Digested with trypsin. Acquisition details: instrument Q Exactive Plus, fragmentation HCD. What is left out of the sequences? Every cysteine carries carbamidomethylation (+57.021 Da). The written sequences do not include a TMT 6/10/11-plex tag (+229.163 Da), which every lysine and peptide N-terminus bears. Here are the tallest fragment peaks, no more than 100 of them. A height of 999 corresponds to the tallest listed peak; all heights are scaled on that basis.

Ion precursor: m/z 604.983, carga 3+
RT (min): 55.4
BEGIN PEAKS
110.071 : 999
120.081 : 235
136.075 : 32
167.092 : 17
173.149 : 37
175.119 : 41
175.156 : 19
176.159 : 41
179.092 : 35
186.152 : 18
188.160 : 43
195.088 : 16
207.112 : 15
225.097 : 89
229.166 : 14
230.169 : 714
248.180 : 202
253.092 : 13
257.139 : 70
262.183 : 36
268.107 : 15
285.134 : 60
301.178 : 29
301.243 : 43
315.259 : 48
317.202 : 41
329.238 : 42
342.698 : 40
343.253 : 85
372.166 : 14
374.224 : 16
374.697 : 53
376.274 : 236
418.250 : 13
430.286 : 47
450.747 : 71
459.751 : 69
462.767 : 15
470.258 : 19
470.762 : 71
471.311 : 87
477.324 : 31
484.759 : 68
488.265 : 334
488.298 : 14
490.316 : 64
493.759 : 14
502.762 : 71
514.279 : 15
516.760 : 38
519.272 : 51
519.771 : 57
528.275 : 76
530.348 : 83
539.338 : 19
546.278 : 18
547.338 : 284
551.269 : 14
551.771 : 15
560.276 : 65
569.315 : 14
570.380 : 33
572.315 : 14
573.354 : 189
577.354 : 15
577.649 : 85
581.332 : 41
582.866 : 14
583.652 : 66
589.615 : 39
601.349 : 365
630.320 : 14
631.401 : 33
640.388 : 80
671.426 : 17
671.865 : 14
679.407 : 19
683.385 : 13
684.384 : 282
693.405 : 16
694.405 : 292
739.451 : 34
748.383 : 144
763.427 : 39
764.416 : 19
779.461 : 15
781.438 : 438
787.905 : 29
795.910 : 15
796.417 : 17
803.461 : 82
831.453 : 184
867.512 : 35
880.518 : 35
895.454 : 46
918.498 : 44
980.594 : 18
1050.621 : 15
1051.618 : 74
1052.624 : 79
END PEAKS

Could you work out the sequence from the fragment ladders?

The precursor at m/z 604.983 with charge 3+ has a neutral mass of 1811.927 Da.

y ladder as read from the C-terminus, with water plus a proton (19.018) as the base:
y1 376.274: +357.256 = K(+229.16)
y2 490.316: +114.042 = N
y3 547.338: +57.022 = G
y4 694.405: +147.067 = F
y5 781.438: +87.033 = S
y6 918.498: +137.060 = H
Taking the last y ion from MH+ leaves 894.44 = a gap that this step does not resolve

Starting from a proton (1.007), the b series reads from the N-terminus:
b1 317.202: +316.195 = S with the terminal +229.16
b2 374.224: +57.022 = G
b3 488.265: +114.041 = N
b4 601.349: +113.084 = L/I
b5 748.383: +147.034 = M(+15.99)
b6 895.454: +147.071 = F

Record: peptide SGNIM[Oxidation]FHSFGNK, matched; mass 1811.939 Da, calculated. Caveat: nothing in these steps tells L from I.

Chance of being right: 0.99
Ion assignments:
110.071 → immonium H
120.081 → immonium F
225.097 → internal-HS
230.169 → cleaved tag
257.139 → internal-FH-CO
285.134 → internal-FH
317.202 → b_1
372.166 → internal-FHS
374.224 → b_2
376.274 → y_1
450.747 → y_6-H2O(2+)
459.751 → y_6(2+)
470.258 → b_3-H2O
488.265 → b_3
490.316 → y_2
516.760 → b_7(2+)
547.338 → y_3
551.269 → b_8-H2O(2+)
551.771 → b_8-H2O(2+) 13C
560.276 → b_8(2+)
573.354 → a_4
583.652 → precursor-CH4SO(3+)
601.349 → b_4
684.384 → b_5-CH4SO
694.405 → y_4
748.383 → b_5
763.427 → y_5-H2O
764.416 → y_5-NH3
781.438 → y_5
831.453 → b_6-CH4SO
895.454 → b_6
918.498 → y_6